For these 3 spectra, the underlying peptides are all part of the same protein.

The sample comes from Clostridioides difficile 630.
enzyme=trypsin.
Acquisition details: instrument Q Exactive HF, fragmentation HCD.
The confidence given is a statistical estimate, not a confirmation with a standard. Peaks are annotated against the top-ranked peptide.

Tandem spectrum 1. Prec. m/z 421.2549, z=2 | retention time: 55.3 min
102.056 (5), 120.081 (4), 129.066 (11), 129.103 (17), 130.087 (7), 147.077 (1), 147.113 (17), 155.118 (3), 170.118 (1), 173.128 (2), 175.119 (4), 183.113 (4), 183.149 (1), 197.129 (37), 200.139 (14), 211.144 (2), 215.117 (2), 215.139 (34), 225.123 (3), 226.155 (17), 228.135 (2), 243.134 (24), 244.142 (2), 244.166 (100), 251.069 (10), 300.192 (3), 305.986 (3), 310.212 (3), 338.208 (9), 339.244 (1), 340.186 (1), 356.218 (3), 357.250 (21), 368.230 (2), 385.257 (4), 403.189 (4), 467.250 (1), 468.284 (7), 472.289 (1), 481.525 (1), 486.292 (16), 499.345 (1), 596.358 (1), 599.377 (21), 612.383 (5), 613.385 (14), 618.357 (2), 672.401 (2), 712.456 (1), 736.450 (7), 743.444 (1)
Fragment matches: 147.113 -> y1, 244.166 -> y2, 357.250 -> y3, 486.292 -> y4, 599.377 -> y5, 300.192 -> y5^2, 712.456 -> y6, 243.134 -> b2, 356.218 -> b3, 129.103 -> y1-H2O, 130.087 -> y1-NH3, 226.155 -> y2-H2O, 468.284 -> y4-H2O, 225.123 -> b2-H2O, 338.208 -> b3-H2O, 467.250 -> b4-H2O, 102.056 -> a1, 215.139 -> a2, 183.149 -> int(IP-CO), 211.144 -> int(IP), 340.186 -> int(EIP)
Sequence: EILEIPK, 0.95

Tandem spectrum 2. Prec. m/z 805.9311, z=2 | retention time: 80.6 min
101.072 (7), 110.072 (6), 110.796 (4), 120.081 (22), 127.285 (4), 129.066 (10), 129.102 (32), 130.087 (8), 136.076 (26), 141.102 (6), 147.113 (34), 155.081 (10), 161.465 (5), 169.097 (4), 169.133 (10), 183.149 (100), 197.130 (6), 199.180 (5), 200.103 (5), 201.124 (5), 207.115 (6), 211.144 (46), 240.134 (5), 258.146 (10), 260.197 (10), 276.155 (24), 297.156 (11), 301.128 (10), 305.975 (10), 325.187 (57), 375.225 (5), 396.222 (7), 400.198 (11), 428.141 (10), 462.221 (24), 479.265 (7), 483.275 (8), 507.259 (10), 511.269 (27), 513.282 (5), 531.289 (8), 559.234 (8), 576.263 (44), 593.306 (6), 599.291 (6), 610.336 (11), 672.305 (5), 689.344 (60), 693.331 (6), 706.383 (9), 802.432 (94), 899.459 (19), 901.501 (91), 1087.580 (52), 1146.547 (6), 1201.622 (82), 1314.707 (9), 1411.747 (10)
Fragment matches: 147.113 -> y1, 276.155 -> y2, 462.221 -> y4, 576.263 -> y5, 689.344 -> y6, 802.432 -> y7, 901.501 -> y8, 1087.580 -> y9, 1201.622 -> y10, 1314.707 -> y11, 1411.747 -> y12, 706.383 -> y12^2, 129.066 -> b2, 200.103 -> b3, 297.156 -> b4, 129.102 -> y1-H2O, 130.087 -> y1-NH3, 258.146 -> y2-H2O, 559.234 -> y5-NH3, 507.259 -> b6-NH3, 693.331 -> b7-NH3, 101.072 -> a2, 141.102 -> int(AP-CO), 169.097 -> int(AP), 183.149 -> int(PI-CO), 211.144 -> int(PI), 240.134 -> int(AAP), 301.128 -> int(NW), 325.187 -> int(PIN), 396.222 -> int(APIN), 400.198 -> int(NWV), 511.269 -> int(PINW), 513.282 -> int(INWV), 610.336 -> int(PINWV)
Sequence: GAAPINWVIINGEEK, 0.99

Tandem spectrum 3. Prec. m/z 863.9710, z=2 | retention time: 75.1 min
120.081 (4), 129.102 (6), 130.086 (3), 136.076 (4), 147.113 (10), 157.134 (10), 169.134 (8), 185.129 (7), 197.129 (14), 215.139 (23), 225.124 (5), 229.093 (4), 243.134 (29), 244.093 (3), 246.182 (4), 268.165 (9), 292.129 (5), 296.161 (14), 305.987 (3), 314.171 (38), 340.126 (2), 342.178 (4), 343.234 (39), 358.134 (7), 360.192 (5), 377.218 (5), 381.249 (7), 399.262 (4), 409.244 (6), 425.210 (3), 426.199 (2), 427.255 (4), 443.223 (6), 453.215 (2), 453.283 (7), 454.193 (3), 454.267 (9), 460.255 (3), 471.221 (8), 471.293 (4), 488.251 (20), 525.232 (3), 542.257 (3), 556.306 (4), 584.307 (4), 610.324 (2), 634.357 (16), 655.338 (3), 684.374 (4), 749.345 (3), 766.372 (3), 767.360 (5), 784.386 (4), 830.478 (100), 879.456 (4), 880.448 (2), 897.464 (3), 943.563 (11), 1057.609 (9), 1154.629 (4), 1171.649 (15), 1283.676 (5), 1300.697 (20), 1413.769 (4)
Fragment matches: 147.113 -> y1, 246.182 -> y2, 343.234 -> y3, 471.293 -> y4, 634.357 -> y5, 830.478 -> y7, 943.563 -> y8, 1057.609 -> y9, 1171.649 -> y10, 1300.697 -> y11, 1413.769 -> y12, 243.134 -> b2, 314.171 -> b3, 427.255 -> b4, 784.386 -> b7, 897.464 -> b8, 129.102 -> y1-H2O, 130.086 -> y1-NH3, 453.283 -> y4-H2O, 454.267 -> y4-NH3, 1154.629 -> y10-NH3, 1283.676 -> y11-NH3, 225.124 -> b2-H2O, 296.161 -> b3-H2O, 409.244 -> b4-H2O, 766.372 -> b7-H2O, 767.360 -> b7-NH3, 879.456 -> b8-H2O, 880.448 -> b8-NH3, 215.139 -> a2, 399.262 -> a4, 157.134 -> int(LA-CO), 169.134 -> int(PV-CO), 185.129 -> int(LA), 197.129 -> int(PV), 229.093 -> int(NN), 244.093 -> int(EN), 292.129 -> int(YQ), 340.126 -> int(ENN-H2O), 342.178 -> int(NNI), 358.134 -> int(ENN), 360.192 -> int(PVY), 471.221 -> int(IENN), 488.251 -> int(PVYQ), 684.374 -> int(PVYQPV), 136.076 -> imm. Y
Sequence: ELAIENNIPVYQPVK, 0.99

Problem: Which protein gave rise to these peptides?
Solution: Methionyl-tRNA formyltransferase (fmt, Q182S2).

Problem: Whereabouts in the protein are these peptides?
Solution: ELAIENNIPVYQPVK (50-64), EILEIPK (94-100), GAAPINWVIINGEEK (116-130).

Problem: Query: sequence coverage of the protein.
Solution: 37 of 309 residues, which is 12%.